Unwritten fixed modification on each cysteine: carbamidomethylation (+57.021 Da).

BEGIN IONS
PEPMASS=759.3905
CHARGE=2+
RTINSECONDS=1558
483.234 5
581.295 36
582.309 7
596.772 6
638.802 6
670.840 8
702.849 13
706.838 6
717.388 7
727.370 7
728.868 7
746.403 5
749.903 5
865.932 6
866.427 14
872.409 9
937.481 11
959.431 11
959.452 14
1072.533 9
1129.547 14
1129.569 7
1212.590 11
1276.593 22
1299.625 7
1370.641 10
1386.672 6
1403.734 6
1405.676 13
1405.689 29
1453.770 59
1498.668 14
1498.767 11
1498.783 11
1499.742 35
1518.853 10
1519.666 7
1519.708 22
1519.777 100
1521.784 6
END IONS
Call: IKM[Oxidation]GLSYQPYSSK
Estimated confidence: almost certain, 99%
PTMs: oxidation on M3
Elemental formula: C68H108N16O21S
Precursor mass error: +4.5 ppm
Matched intensity: 25%
Organism: Chryseobacterium nematophagum
Measured neutral mass: 1516.766 Da
Order taken from the database: Y7-Q8, P9-K13
Fragment annotation: 581.295 y5; 638.802 y11++; 702.849 y12++; 872.409 y7; 937.481 b8; 959.452 y8; 1072.533 y9; 1129.547 y10; 1212.590 y11-CH4SO; 1276.593 y11; 1386.672 y12-H2O

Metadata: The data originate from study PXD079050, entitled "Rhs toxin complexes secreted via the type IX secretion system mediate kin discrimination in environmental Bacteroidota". The sample derives from Chryseobacterium nematophagum. Conditions of this sample: material: culture supernatant (secreted proteins); time: overnight culture; extract: TCA precipitation. For digestion, trypsin was used. Tandem mass spectra were obtained on timsTOF HT.